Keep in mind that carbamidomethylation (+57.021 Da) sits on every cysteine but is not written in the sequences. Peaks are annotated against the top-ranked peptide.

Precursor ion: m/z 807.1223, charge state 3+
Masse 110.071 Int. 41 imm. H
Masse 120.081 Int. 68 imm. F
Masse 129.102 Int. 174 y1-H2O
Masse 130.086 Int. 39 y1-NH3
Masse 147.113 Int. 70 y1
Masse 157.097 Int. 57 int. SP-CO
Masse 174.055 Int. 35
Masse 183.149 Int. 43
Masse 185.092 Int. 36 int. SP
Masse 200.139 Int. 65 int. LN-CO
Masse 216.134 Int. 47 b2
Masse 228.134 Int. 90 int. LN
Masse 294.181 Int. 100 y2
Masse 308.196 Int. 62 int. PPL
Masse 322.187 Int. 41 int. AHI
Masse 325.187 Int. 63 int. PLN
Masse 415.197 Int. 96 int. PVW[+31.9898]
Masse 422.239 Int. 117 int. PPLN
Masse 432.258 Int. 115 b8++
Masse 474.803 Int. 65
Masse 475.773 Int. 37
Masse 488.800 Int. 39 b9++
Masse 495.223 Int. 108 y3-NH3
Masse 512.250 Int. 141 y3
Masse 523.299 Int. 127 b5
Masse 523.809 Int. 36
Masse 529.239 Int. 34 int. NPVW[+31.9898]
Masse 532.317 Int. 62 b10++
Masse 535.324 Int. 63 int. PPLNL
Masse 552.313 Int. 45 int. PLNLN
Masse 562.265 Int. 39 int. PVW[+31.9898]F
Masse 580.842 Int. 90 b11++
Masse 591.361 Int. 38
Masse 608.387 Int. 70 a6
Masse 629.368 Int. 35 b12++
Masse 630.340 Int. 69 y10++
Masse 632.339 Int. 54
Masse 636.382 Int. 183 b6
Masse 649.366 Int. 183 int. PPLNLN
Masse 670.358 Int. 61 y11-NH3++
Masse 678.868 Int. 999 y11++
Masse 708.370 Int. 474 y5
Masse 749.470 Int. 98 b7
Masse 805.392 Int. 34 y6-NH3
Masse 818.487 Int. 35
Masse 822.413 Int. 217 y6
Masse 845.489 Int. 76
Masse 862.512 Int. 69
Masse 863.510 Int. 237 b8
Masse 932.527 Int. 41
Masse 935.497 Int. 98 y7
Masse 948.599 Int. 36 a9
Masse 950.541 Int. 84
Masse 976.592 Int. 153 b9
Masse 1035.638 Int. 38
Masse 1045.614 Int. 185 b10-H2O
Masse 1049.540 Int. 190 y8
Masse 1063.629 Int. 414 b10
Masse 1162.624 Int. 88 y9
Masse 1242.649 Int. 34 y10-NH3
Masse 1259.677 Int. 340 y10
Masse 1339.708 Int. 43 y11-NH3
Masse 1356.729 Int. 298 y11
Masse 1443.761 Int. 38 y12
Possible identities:
1. SKVAHILNISPPLNLNPVW[+31.9898]FK: 0.90
Mods: dioxidation on W19
Precursor error: +1.1 ppm
Explained intensity: 91%
Bond coverage: 16 of 20
Protein's organism: Homo sapiens
Order taken from the database: S1-K2, V3-H5, P17-V18

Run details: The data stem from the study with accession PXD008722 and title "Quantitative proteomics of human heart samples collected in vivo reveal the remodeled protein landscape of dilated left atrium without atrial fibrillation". The specimen is from Homo sapiens. Sample details: material: right atrium biopsy; clinical group: mitral valve regurgitation; fraction: 7. Cleaved with trypsin. Fragmentation by HCD; spectra measured on Q Exactive.